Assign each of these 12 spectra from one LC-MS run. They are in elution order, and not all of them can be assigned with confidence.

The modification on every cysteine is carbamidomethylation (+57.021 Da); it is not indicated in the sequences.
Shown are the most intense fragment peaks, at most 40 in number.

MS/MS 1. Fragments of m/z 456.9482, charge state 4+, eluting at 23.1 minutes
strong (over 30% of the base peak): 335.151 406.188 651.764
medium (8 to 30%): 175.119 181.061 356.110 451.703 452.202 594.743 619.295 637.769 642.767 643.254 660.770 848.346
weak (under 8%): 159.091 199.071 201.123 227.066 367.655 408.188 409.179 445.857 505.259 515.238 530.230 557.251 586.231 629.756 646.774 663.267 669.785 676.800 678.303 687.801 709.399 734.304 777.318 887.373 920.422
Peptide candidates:
  EDEVASHHWDNVACR 99%
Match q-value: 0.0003 | Taxon: Ferrimicrobium acidiphilum | Cleavage: one end was not made by the enzyme | Residues whose order the peaks leave open: E1-V4, A5-H8, W9-D10
Peak identities:
- y1 +R, 175.119
- y2 +C, 335.151
- y3 +A, 406.188
- y4 +V, 505.259
- y5 +N, 619.295
- y7 +WD, 920.422
- y11^2+, 676.800
- b11^2+, 660.770
- y7-18^2+, 451.703
- b2-18, 227.066
- b3-18, 356.110
- b8-18, 887.373
- b10-18^2+, 594.743
- b11-18^2+, 651.764
- Imm-W, 159.091
- y7-18^2+ isotope, 452.202

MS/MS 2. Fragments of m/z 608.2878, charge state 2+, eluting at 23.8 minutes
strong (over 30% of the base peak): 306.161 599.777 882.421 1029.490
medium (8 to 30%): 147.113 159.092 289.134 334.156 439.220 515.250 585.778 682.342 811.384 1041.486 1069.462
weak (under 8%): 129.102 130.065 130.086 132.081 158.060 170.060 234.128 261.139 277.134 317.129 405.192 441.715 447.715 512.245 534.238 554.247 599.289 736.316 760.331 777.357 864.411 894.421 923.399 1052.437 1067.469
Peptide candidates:
  WFAEKDYQ[Deamidated]K 99%
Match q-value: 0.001 | Taxon: Ferrimicrobium acidiphilum | Residues whose order the peaks leave open: Y7-Q8
Peak identities:
- y1 +K, 147.113
- y3 +YQ[Deamidated], 439.220
- y4 +D, 554.247
- y5 +K, 682.342
- y6 +E, 811.384
- y7 +A, 882.421
- y7^2+, 441.715
- y8 +F, 1029.490
- y8^2+, 515.250
- b2 +WF, 334.156
- b3 +A, 405.192
- b4 +E, 534.238
- b6 +KD, 777.357
- b8 +YQ[Deamidated], 1069.462
- y1-18, 129.102
- y1-17, 130.086
- y7-18, 864.411
- b6-17, 760.331
- b7-17, 923.399
- b8-17, 1052.437
- a2, 306.161
- precursor-18^2+, 599.289
- precursor-17^2+, 599.777
- Imm-W, 159.092

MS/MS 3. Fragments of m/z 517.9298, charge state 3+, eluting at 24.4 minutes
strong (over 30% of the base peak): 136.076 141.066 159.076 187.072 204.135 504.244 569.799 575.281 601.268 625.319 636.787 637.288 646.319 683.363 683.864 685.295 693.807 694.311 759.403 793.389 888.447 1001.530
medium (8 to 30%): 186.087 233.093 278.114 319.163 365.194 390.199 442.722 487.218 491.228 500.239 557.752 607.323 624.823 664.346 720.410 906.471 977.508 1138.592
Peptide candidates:
  GQ[Deamidated]VQHIELAANADGK 98%
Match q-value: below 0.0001 | Taxon: Ferrimicrobium acidiphilum | Residues whose order the peaks leave open: G1-Q2, V3-Q4, G14-K15
Peak identities:
- y2 +GK, 204.135
- y3 +D, 319.163
- y4 +A, 390.199
- y5 +N, 504.244
- y6 +A, 575.281
- y7 +A, 646.319
- y8 +L, 759.403
- y9 +E, 888.447
- y10 +I, 1001.530
- y11 +H, 1138.592
- y11^2+, 569.799
- y13^2+ +VQ, 683.363
- b2 +GQ[Deamidated], 187.072
- b6, 664.346
- b7 +E, 793.389
- b8 +L, 906.471
- b9 +A, 977.508
- y5-17, 487.218
- y12-18^2+, 624.823
- y12-17^2+, 625.319
- a2, 159.076
- internal-AN, 186.087
- internal-VQH, 365.194
- y13^2+ isotope, 683.864

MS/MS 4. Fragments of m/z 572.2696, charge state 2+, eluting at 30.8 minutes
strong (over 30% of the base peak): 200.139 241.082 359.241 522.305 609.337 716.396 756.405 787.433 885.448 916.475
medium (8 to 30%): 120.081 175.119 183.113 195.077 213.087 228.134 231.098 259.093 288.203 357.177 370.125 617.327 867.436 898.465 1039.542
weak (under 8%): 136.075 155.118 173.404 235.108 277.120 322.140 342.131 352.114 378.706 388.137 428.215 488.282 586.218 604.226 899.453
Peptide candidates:
  EEEFSYALR 99%
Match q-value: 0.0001 | Taxon: Ferrimicrobium acidiphilum | Cleavage: one end was not made by the enzyme | Residues whose order the peaks leave open: none
Peak identities:
- y1 +R, 175.119
- y2 +L, 288.203
- y3 +A, 359.241
- y4 +Y, 522.305
- y5 +S, 609.337
- y6 +F, 756.405
- y6^2+, 378.706
- y7 +E, 885.448
- b2 +EE, 259.093
- b3 +E, 388.137
- y7-18, 867.436
- b2-18, 241.082
- b3-18, 370.125
- b5-18, 604.226
- a2, 231.098
- internal-FS, 235.108
- internal-EF, 277.120
- internal-SYA, 322.140
- Imm-F, 120.081
- Imm-Y, 136.075

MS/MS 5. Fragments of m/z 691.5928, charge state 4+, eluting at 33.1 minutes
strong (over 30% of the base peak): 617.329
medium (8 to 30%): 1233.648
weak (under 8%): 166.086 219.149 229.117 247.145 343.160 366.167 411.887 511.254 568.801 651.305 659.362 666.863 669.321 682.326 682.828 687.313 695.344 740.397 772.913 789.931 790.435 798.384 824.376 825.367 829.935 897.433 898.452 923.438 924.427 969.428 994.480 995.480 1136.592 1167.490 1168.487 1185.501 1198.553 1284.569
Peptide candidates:
  VENPAGTN[Deamidated]GQSEVFVPPSGHVAGVWAR 70%
  VENPAGTNGQ[Deamidated]SEVFVPPSGHVAGVWAR 15%
Localization is not certain.
Taxon: Ferrimicrobium acidiphilum
Peak identities for the first candidate:
- y6, 659.362
- y11, 1136.592
- y11^2+, 568.801
- y12 +P, 1233.648
- y12^2+, 617.329
- y12^3+, 411.887
- y13^2+ +V, 666.863
- y14^2+ +F, 740.397
- y15^2+ +V, 789.931
- b2 +VE, 229.117
- b3 +N, 343.160
- b5 +PA, 511.254
- b7 +GT, 669.321
- b10 +N[Deamidated]GQ, 969.428
- b12 +SE, 1185.501
- b13 +V, 1284.569
- b7-18, 651.305
- b12-18, 1167.490
- internal-VF-28, 219.149
- internal-VF, 247.145
- y15^2+ isotope, 790.435

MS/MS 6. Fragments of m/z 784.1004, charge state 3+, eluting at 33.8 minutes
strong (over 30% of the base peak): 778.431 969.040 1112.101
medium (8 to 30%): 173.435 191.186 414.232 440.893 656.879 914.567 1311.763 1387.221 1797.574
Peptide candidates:
  KDVAPSEVVNPGDKIEALVLQ[Deamidated]K 55%
Peak identities:
- y8, 914.567
- y12, 1311.763
- y18^2+, 969.040
- b4, 414.232
- precursor-17^3+, 778.431

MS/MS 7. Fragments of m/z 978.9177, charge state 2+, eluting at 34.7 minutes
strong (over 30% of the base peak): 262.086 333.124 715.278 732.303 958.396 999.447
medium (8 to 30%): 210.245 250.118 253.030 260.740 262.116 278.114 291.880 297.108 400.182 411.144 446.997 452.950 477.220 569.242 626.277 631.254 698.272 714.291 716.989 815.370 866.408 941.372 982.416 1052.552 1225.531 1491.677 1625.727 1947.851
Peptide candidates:
  NM[Oxidation]APSNTPEPSIGSFNYD 90%
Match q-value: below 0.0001 | Taxon: Ferrimicrobium acidiphilum | Cleavage: one end was not made by the enzyme | Residues whose order the peaks leave open: N1-M2, P4-N6, P8-E9, P10-S11, I12-F15, Y17-D18
Peak identities:
- y2 +YD, 297.108
- y3 +N, 411.144
- y7, 815.370
- y9 +PS, 999.447
- y11 +PE, 1225.531
- b2 +NM[Oxidation], 262.086
- b3 +A, 333.124
- b6 +PSN, 631.254
- b7 +T, 732.303
- b9 +PE, 958.396
- y9-17, 982.416
- b7-18, 714.291
- b7-17, 715.278
- b9-17, 941.372
- internal-NY-28, 250.118
- internal-NY, 278.114
- internal-PSNT, 400.182
- internal-PSNTPE, 626.277

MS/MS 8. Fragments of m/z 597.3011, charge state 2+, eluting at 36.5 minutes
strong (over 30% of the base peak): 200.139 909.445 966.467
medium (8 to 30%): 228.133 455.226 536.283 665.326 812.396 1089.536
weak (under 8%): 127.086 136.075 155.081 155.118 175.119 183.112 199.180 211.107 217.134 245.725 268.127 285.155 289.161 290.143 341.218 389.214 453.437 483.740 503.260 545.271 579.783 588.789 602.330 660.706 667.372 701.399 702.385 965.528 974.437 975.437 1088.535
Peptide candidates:
  NLGPFEFVDR 99%
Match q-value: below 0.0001 | Taxon: Ferrimicrobium acidiphilum | Cleavage: one end was not made by the enzyme | Residues whose order the peaks leave open: N1-L2
Peak identities:
- y1 +R, 175.119
- y2 +D, 290.143
- y3 +V, 389.214
- y4 +F, 536.283
- y5 +E, 665.326
- y6 +F, 812.396
- y7 +P, 909.445
- y7^2+, 455.226
- y8 +G, 966.467
- y8^2+, 483.740
- b2 +NL, 228.133
- b3 +G, 285.155
- b2-17, 211.107
- b3-17, 268.127
- a2, 200.139
- precursor-17^2+, 588.789
- internal-GP-28, 127.086
- internal-GP, 155.081

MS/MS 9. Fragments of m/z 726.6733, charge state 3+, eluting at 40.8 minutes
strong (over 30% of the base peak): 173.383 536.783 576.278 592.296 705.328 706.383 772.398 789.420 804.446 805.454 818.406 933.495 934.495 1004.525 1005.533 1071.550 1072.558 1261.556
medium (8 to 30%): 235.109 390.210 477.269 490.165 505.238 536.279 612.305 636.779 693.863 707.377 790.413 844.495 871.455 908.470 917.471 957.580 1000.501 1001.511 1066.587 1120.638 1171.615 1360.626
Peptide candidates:
  MGEIELVVDCDVIQ[Deamidated]ADGGTR 90%
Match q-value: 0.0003 | Taxon: Ferrimicrobium acidiphilum | Residues whose order the peaks leave open: M1-V7, D9-D11, G17-R20
Peak identities:
- y4, 390.210
- y5 +D, 505.238
- y6 +A, 576.278
- y7 +Q[Deamidated], 705.328
- y8 +I, 818.406
- y9 +V, 917.471
- b7, 772.398
- b8 +V, 871.455
- b11 +DCD, 1261.556
- b12 +V, 1360.626
- internal-VDCD, 490.165

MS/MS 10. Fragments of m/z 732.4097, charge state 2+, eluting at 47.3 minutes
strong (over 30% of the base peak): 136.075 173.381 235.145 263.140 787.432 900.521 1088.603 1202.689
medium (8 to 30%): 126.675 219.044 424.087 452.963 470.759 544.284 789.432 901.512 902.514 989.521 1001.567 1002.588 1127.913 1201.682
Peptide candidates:
  VYISTLEQLLER 90%
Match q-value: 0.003 | Taxon: Ferrimicrobium acidiphilum | Cleavage: one end was not made by the enzyme | Residues whose order the peaks leave open: V1-Y2, E7-R12
Peak identities:
- y6, 787.432
- y7 +L, 900.521
- y8 +T, 1001.567
- y9 +S, 1088.603
- y10 +I, 1201.682
- b2 +VY, 263.140
- a2, 235.145
- Imm-Y, 136.075

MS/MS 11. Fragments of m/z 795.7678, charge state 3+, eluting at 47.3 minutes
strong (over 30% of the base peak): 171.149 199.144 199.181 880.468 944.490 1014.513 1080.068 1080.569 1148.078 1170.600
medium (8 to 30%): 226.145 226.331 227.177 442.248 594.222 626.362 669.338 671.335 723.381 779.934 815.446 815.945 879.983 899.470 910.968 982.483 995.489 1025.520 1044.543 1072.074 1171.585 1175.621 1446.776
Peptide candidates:
  LIASLEEALGNVTSLDQ[Deamidated]DKVLR 75%
  LIASLEEALGN[Deamidated]VTSLDQDKVLR 5%
Localization is not certain.
Peak identities for the first candidate:
- y10, 1175.621
- y13^2+ +GNV, 723.381
- y14^2+ +L, 779.934
- y15^2+ +A, 815.446
- y17^2+ +EE, 944.490
- y19^2+ +SL, 1044.543
- y20^2+ +A, 1080.068
- b2 +LI, 227.177
- a2, 199.181
- y15^2+ isotope, 815.945
- y20^2+ isotope, 1080.569

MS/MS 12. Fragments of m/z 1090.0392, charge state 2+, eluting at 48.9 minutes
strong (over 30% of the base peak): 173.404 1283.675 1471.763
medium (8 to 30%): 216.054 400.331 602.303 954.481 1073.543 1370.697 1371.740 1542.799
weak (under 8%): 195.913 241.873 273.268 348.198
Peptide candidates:
  GDLSTYATSPIWSVVDGPWK 90%
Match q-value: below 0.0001 | Taxon: Ferrimicrobium acidiphilum | Cleavage: one end was not made by the enzyme | Residues whose order the peaks leave open: G1-Y6, P10-I11, W12-V15, D16-K20
Peak identities:
- y5, 602.303
- y9, 1073.543
- y11 +PI, 1283.675
- y12 +S, 1370.697
- y13 +T, 1471.763
- y14 +A, 1542.799

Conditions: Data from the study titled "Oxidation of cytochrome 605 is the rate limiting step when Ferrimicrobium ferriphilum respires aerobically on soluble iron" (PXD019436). Biological source: Ferrimicrobium acidiphilum DSM 19497. Sample conditions: strain: DSM 19497; material: cells. Protein cleavage by trypsin. Fragmentation by HCD; spectra measured on Orbitrap Fusion.